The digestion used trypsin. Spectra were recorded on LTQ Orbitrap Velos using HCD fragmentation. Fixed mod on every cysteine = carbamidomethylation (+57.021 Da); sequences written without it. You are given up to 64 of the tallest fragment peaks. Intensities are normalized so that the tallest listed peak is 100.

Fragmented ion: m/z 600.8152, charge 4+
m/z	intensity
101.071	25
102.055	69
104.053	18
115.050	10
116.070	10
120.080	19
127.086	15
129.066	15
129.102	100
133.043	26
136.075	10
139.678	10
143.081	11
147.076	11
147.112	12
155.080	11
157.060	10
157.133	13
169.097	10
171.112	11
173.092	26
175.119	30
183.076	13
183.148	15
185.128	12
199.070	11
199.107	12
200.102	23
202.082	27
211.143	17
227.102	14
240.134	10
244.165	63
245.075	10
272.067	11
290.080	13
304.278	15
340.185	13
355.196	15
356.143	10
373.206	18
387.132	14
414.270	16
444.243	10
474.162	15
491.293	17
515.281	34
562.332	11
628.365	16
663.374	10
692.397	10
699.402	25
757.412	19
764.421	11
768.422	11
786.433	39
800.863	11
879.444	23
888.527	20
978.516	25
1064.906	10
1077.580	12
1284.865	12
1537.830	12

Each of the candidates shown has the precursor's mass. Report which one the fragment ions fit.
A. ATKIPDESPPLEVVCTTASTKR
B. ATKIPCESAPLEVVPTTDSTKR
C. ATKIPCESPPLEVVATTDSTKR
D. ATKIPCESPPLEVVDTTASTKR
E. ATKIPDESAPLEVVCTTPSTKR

ATKIPCESPPLEVVDTTASTKR, option D.

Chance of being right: 0.99
Labelled peaks: y1 (175.119); y4 (491.293); y5 (562.332); y6 (663.374); y7 (764.421); y8 (879.444); y9 (978.516); y10 (1077.580); y14^2 (757.412); b2 (173.092); b4 (414.270); b2-18 (155.080); Imm-E (102.055); Imm-C(cam) (133.043)